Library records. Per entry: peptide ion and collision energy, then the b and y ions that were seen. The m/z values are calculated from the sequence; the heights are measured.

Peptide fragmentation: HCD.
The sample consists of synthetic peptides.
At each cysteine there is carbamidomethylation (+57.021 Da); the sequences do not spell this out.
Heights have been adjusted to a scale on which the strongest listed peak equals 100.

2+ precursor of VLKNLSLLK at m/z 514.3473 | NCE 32
<pre>
[147.113,38] [y1+]
[213.160,17] [b2+]
[260.197,23] [y2+]
[341.255,2] [b3+]
[373.281,7] [y3+]
[408.271,60] [y7++]
[455.298,7] [b4+]
[460.313,18] [y4+]
[464.813,49] [y8++]
[568.382,3] [b5+]
[573.397,17] [y5+]
[655.414,5] [b6+]
[687.440,77] [y6+]
[768.498,9] [b7+]
[815.535,100] [y7+]
[881.582,3] [b8+]
[928.619,19] [y8+]
</pre>

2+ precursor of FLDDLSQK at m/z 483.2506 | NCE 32
<pre>
[147.113,6] [y1+]
[261.160,10] [b2+]
[275.171,11] [y2+]
[362.203,25] [y3+]
[376.187,1] [b3+]
[475.287,20] [y4+]
[491.214,2] [b4+]
[590.314,18] [y5+]
[705.341,100] [y6+]
[818.425,36] [y7+]
</pre>

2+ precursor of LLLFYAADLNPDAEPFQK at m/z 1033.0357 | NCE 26
<pre>
[147.113,3] [y1+]
[227.175,46] [b2+]
[275.171,6] [y2+]
[340.259,41] [b3+]
[422.240,4] [y3+]
[487.328,14] [b4+]
[519.293,100] [y4+]
[648.335,14] [y5+]
[650.391,10] [b5+]
[719.372,16] [y6+]
[721.428,15] [b6+]
[789.875,3] [y14++]
[792.465,8] [b7+]
[834.399,5] [y7+]
[863.410,3] [y15++]
[907.492,22] [b8+]
[919.952,1] [y16++]
[931.452,91] [y8+]
[1020.576,10] [b9+]
[1045.495,53] [y9+]
[1134.619,9] [b10+]
[1158.579,24] [y10+]
[1273.606,37] [y11+]
[1344.643,48] [y12+]
[1415.680,48] [y13+]
[1546.779,2] [b14+]
[1578.743,27] [y14+]
[1725.812,9] [y15+]
[1838.896,2] [y16+]
</pre>

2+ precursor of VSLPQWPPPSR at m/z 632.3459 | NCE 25
<pre>
[187.108,2] [b2+]
[300.192,1] [b3+]
[359.204,2] [y3+]
[456.257,8] [y4+]
[482.754,100] [y8++]
[525.303,4] [b5+]
[539.296,19] [y9++]
[553.309,73] [y5+]
[711.382,13] [b6+]
[739.389,16] [y6+]
[808.435,3] [b7+]
[867.447,3] [y7+]
[964.500,25] [y8+]
</pre>

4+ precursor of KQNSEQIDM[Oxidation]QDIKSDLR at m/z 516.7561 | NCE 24
<pre>
[175.119,2] [y1+]
[257.161,1] [b2+]
[288.203,24] [y2+]
[294.143,9] [b5++]
[309.682,1] [y5++]
[358.172,9] [b6++]
[366.224,8] [y6++]
[371.204,6] [b3+]
[412.868,6] [y10+++]
[414.714,2] [b7++]
[423.738,2] [y7++]
[450.562,11] [y11+++]
[458.236,11] [b4+]
[487.767,6] [y8++]
[490.262,4] [y4+]
[493.249,5] [y12+++]
[561.285,17] [y9++]
[587.278,29] [b5+]
[618.357,3] [y5+]
[618.798,100] [y10++]
[675.340,65] [y11++]
[715.337,31] [b6+]
[739.369,21] [y12++]
[828.421,2] [b7+]
</pre>

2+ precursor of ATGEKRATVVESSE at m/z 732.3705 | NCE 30
<pre>
[148.060,51] [y1+]
[173.092,15] [b2+]
[235.092,68] [y2+]
[322.124,37] [y3+]
[451.167,22] [y4+]
[457.756,19] [b9++]
[507.291,26] [b10++]
[550.235,19] [y5+]
[571.812,100] [b11++]
[615.328,55] [b12++]
[658.844,47] [b13++]
[815.437,23] [b8+]
[914.505,45] [b9+]
[1013.574,63] [b10+]
[1142.616,59] [b11+]
[1229.648,24] [b12+]
</pre>

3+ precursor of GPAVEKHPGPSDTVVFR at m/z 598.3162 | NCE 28
<pre>
[155.081,24] [b2+]
[175.119,4] [y1+]
[226.119,21] [b3+]
[322.187,2] [y2+]
[325.187,7] [b4+]
[360.195,2] [b7++]
[408.722,2] [b8++]
[421.256,4] [y3+]
[437.233,15] [b9++]
[454.230,3] [b5+]
[460.745,27] [y8++]
[489.256,3] [y9++]
[520.324,2] [y4+]
[529.275,4] [b11++]
[537.783,100] [y10++]
[582.325,6] [b6+]
[586.788,5] [b12++]
[606.312,14] [y11++]
[621.372,13] [y5+]
[637.312,2] [b13++]
[670.359,12] [y12++]
[719.383,18] [b7+]
[734.881,34] [y13++]
[736.399,9] [y6+]
[784.415,36] [y14++]
[819.934,48] [y15++]
[823.431,8] [y7+]
[873.458,4] [b9+]
[920.484,19] [y8+]
[977.505,16] [y9+]
[1074.558,32] [y10+]
[1211.617,2] [y11+]
</pre>

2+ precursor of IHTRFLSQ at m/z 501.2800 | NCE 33
<pre>
[147.076,34] [y1+]
[234.108,15] [y2+]
[251.150,43] [b2+]
[428.245,5] [b7++]
[444.738,53] [y7++]
[650.362,11] [y5+]
[655.367,12] [b5+]
[751.410,100] [y6+]
[768.452,7] [b6+]
[855.484,6] [b7+]
[888.469,18] [y7+]
</pre>

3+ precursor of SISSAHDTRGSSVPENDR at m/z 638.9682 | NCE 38
<pre>
[175.119,34] [y1+]
[201.123,22] [b2+]
[288.155,4] [b3+]
[290.146,2] [y2+]
[315.646,9] [y5++]
[404.189,12] [y3+]
[533.231,4] [y4+]
[550.260,2] [b11++]
[558.773,2] [y10++]
[593.776,2] [b12++]
[609.297,75] [y11++]
[630.284,37] [y5+]
[666.811,14] [y12++]
[698.310,4] [b7+]
[729.353,3] [y6+]
[735.340,22] [y13++]
[770.859,16] [y14++]
[814.375,24] [y15++]
[816.385,3] [y7+]
[857.891,100] [y16++]
[903.417,3] [y8+]
[914.433,1] [y17++]
[960.438,10] [y9+]
[1099.513,1] [b11+]
</pre>

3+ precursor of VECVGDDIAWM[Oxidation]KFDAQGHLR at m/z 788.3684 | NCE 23
<pre>
[175.119,1] [y1+]
[229.118,45] [b2+]
[389.149,41] [b3+]
[482.283,2] [y4+]
[488.217,11] [b4+]
[536.288,2] [y9++]
[545.239,2] [b5+]
[609.806,2] [y10++]
[660.266,1] [b6+]
[681.379,5] [y6+]
[702.846,9] [y11++]
[738.364,13] [y12++]
[794.906,9] [y13++]
[796.406,6] [y7+]
[852.420,7] [y14++]
[909.933,14] [y15++]
[938.444,100] [y16++]
[987.978,46] [y17++]
[1067.994,64] [y18++]
[1132.515,3] [y19++]
</pre>

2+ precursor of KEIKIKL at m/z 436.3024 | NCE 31
<pre>
[132.102,52] [y1+]
[258.145,13] [b2+]
[260.197,100] [y2+]
[370.755,57] [b6++]
[371.229,57] [b3+]
[373.281,43] [y3+]
[499.324,26] [b4+]
[501.376,43] [y4+]
[612.408,52] [b5+]
[614.460,52] [y5+]
[743.503,70] [y6+]
</pre>